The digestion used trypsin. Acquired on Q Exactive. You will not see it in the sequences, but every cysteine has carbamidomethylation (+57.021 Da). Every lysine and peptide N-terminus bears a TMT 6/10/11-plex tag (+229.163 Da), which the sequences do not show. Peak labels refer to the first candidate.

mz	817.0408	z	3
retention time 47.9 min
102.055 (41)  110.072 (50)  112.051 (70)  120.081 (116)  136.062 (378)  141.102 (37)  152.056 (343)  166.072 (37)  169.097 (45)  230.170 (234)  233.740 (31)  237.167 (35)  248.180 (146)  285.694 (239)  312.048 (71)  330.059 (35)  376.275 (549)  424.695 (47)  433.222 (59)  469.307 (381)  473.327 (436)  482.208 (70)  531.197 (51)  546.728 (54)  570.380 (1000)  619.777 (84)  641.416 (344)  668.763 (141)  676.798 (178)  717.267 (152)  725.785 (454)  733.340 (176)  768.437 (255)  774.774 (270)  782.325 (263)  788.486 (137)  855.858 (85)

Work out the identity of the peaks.
376.275 (y1 +K); 473.327 (y2 +P); 237.167 (y2++); 570.380 (y3 +P); 285.694 (y3++); 641.416 (y4 +A); 788.486 (y5 +F); 531.197 (b6++); 774.774 (b10++); 469.307 (b2-H3PO4); 424.695 (b5-H3PO4++); 482.208 (b6-H3PO4++); 546.728 (b7-H3PO4++); 668.763 (b9-H3PO4++); 725.785 (b10-H3PO4++); 782.325 (b11-H3PO4++); 855.858 (b12-H3PO4++); 141.102 (internal-AP-CO); 169.097 (internal-AP); 102.055 (imm E); 120.081 (imm F); 230.170 (intact tag)

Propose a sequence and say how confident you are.
RT[Phospho]PS[Phospho]DDEEDNLFAPPK
Certainty: near certain, 99%

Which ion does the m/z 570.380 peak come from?
The signal at m/z 570.380 corresponds to y3, namely the last 3 residues (PPK), charge 1+.